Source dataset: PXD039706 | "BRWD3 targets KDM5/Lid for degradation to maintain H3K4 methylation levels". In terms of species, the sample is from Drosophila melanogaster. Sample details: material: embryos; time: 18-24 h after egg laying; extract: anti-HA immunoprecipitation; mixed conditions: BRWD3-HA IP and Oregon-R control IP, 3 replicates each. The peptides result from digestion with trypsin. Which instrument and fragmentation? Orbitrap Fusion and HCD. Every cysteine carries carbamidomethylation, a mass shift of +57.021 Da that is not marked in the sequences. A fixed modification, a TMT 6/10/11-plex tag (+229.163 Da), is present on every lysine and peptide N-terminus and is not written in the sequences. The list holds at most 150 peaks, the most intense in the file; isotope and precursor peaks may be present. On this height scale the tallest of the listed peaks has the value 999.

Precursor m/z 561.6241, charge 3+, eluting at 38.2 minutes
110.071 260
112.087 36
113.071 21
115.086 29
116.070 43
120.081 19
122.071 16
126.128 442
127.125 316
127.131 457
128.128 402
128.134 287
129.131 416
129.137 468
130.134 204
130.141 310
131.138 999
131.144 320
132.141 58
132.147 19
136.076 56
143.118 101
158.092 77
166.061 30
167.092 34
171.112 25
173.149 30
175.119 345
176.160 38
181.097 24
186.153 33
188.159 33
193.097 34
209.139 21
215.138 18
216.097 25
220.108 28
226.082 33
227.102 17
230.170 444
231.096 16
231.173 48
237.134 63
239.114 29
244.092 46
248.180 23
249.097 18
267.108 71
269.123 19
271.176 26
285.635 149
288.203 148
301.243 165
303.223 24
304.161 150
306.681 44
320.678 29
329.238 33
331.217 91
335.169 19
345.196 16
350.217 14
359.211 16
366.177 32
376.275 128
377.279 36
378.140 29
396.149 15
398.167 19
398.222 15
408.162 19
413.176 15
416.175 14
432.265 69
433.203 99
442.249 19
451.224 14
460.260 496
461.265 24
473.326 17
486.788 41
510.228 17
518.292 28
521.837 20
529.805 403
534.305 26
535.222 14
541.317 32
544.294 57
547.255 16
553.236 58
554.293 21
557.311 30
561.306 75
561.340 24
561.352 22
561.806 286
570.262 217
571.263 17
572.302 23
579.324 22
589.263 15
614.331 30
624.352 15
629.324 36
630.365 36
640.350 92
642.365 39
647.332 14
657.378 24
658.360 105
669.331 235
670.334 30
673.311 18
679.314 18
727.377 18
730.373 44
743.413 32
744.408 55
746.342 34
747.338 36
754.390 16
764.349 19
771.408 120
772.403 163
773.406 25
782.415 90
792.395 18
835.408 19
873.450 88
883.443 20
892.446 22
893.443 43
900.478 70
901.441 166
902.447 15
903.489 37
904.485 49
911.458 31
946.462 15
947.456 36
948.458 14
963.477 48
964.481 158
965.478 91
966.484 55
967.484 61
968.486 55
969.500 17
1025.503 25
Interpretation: TEPTNEIVHEER
Certainty: 99%
Elemental formula: C68[13C]4H116N19[15N]O26
Calculated mass: 1681.8474 Da
Precursor error: +1.8 ppm
Backbone bonds with an ion: 11 of 11
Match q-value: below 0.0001
Measured neutral mass: 1681.850 Da
Order not fixed by the main ion series: none
Fragment annotation:
110.071	imm. H
112.087	imm. R-NH3
126.128	reporter
127.125	reporter
127.131	reporter
128.128	reporter
128.134	reporter
129.131	reporter
129.137	reporter
130.134	reporter
130.141	reporter
131.138	reporter
131.144	reporter
132.141	reporter M+1
132.147	reporter M+1
158.092	y1-NH3
175.119	y1
209.139	VH-CO internal
216.097	TN internal
226.082	NE-H2O internal
227.102	EP internal
230.170	intact tag
231.173	intact tag M+1
237.134	VH internal
239.114	HE-CO internal
244.092	NE internal
249.097	HE-H2O internal
267.108	HE internal
285.635	y4++
303.223	a1
304.161	y2
331.217	b1
335.169	y5++
350.217	IVH internal
366.177	VHE internal
378.140	HEE-H2O internal
396.149	HEE internal
416.175	y3-NH3
432.265	a2
433.203	y3
442.249	b2-H2O
460.260	b2
461.265	b2 M+1
553.236	y4-NH3
557.311	b3
570.262	y4
571.263	y4 M+1
630.365	a4
640.350	b4-H2O
658.360	b4
669.331	y5
670.334	y5 M+1
744.408	a5
754.390	b5-H2O
772.403	b5
773.406	b5 M+1
782.415	y6
873.450	a6
883.443	b6-H2O
893.443	y7-H2O
901.441	b6
902.447	b6 M+1
911.458	y7
1025.503	y8